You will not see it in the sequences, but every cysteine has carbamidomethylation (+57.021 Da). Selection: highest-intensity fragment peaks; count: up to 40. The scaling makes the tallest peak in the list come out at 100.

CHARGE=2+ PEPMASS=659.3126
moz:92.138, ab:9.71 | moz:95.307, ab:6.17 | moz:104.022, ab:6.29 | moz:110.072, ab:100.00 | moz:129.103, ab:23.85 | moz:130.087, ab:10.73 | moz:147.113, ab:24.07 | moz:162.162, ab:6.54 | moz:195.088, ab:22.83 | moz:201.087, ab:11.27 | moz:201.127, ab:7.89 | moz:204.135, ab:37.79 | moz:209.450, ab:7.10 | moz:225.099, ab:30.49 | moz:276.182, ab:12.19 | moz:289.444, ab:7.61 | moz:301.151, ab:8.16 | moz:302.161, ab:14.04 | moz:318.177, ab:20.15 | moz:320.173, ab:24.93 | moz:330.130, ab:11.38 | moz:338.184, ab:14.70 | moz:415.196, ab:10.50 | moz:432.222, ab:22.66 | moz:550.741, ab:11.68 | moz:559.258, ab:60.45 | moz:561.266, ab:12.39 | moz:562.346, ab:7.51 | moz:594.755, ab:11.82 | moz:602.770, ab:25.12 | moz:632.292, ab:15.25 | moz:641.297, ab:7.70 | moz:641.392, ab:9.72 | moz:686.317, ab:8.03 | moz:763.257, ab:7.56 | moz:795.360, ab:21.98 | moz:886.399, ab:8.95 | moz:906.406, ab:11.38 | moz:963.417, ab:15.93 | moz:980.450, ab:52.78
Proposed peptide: ISHGQYAENNGK
Confidence: 99%
Close rivals: none close
Mods: none
Formula: C55H84N18O20
Mass error: -0.2 ppm
Intensity explained: 83%
Cleavages seen: 10 of 11
Measured neutral mass: 1316.611 Da
Order not shown by the fragments: G4-Q5
Assignments: 147.113 y1; 204.135 y2; 318.177 y3; 432.222 y4; 561.266 y5; 632.292 y6; 795.360 y7; 980.450 y9; 559.258 y10(2+); 602.770 y11(2+); 201.127 b2; 338.184 b3; 686.317 b6; 886.399 b8; 129.103 y1-H2O; 130.087 y1-NH3; 301.151 y3-NH3; 415.196 y4-NH3; 906.406 y8-NH3; 963.417 y9-NH3; 550.741 y10-NH3(2+); 320.173 b3-H2O; 195.088 HG internal; 201.087 AE internal; 225.099 SH internal; 110.072 Imm-H

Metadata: The digestion used trypsin. Note that fragmentation was by HCD.